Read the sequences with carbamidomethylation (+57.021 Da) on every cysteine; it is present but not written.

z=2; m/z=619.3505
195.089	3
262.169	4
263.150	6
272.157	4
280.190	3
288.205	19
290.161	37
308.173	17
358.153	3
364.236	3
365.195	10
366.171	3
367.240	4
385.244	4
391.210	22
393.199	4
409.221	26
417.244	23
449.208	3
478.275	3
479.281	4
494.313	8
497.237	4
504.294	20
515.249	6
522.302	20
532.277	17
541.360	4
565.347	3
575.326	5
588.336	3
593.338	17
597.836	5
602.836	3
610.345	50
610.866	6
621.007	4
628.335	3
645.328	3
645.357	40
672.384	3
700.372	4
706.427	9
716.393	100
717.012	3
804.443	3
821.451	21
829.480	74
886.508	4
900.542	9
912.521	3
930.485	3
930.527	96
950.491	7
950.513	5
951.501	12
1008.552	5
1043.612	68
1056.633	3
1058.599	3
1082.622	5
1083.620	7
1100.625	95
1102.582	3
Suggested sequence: unknown
Precursor neutral mass: 1236.686 Da

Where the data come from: The sample derives from Adineta vaga. Experimental condition: material: whole animal soluble protein extract. Digestion enzyme: trypsin. The mass spectrometer was timsTOF Pro.